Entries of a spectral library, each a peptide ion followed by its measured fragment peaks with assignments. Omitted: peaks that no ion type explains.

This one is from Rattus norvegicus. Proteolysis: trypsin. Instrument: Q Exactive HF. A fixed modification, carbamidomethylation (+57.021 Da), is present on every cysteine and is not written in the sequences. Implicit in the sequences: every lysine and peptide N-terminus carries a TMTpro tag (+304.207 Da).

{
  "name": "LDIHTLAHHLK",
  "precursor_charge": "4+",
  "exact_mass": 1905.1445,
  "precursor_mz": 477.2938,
  "data": [[110.0712, 100, "immonium H"], [223.1552, 4, "internal IH-CO"], [251.1504, 8, "internal IH"], [305.2144, 8, "tag ion"], [418.2982, 7, "b1"], [423.2348, 3, "internal HTLA"], [433.7564, 3, "b5-H2O++"], [442.7613, 3, "b5++"], [451.3199, 36, "y1"], [533.3250, 51, "b2"], [564.4040, 28, "y2"], [618.4147, 3, "a3"], [646.4102, 20, "b3"], [701.4626, 17, "y3"]]
}
Assignment confidence: very strong, 99%

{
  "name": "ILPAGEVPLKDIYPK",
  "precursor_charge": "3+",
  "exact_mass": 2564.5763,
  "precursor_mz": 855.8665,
  "data": [[136.0757, 9, "immonium Y"], [226.1187, 7, "internal PAG"], [305.2145, 23, "tag ion"], [355.1595, 11, "internal PAGE"], [390.3037, 21, "a1"], [418.2986, 77, "b1"], [451.3201, 53, "y1"], [454.2298, 6, "internal PAGEV"], [531.3828, 83, "b2"], [548.3729, 100, "y2"], [699.4728, 11, "b4"], [711.4366, 34, "y3"], [756.4951, 7, "b5"], [758.4747, 15, "internal PLKD"], [824.5240, 18, "y4"], [857.5418, 7, "a6"], [885.5369, 36, "b6"], [956.6132, 5, "a7"], [984.6065, 38, "b7"], [1034.6215, 20, "internal PLKDIY"], [1371.8521, 12, "y6"], [1581.9865, 81, "y8"], [1627.0443, 10, "b10"], [1681.0564, 11, "y9"], [1742.0743, 49, "b11"], [1855.1562, 21, "b12"], [1867.1211, 8, "y11"], [2017.2156, 24, "y13-H2O"], [2035.2100, 46, "y13"]]
}
Assignment confidence: very strong, 99%